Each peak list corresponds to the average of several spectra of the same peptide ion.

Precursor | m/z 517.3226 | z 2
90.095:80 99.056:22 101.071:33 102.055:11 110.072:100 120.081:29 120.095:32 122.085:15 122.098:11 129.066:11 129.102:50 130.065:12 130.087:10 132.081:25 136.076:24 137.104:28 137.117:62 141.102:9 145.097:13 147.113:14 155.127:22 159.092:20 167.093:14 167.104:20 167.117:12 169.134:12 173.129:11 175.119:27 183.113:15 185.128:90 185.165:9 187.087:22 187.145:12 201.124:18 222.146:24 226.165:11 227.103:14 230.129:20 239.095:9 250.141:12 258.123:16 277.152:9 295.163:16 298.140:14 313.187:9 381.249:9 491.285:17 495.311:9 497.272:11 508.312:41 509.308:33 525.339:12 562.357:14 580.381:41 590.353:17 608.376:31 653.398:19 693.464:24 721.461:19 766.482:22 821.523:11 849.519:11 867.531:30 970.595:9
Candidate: R(+10)TIQVLQR(+10) (very strong, 99%)
Formula: C31[13C]12H80N8[15N]8O12
Calculated monoisotopic mass: 1032.6307 Da
Bonds covered: 7 of 7
Protein: Chaperone protein ClpB (clpB, P63284)
Location: 189-196
Organism: Escherichia coli
Order taken from the database: none
Ion assignments: {"y1": 185.128, "y2": 313.187, "y4": 525.339, "y5": 653.398, "y6": 766.482, "y7": 867.531, "b3": 381.249, "b4": 509.308, "b5": 608.376, "b6": 721.461, "b7": 849.519, "y1-18": 167.117, "a5": 580.381, "a6": 693.464, "a7": 821.523, "imm Q": 101.071}

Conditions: Taxon: Escherichia coli. Fragmentation method: HCD.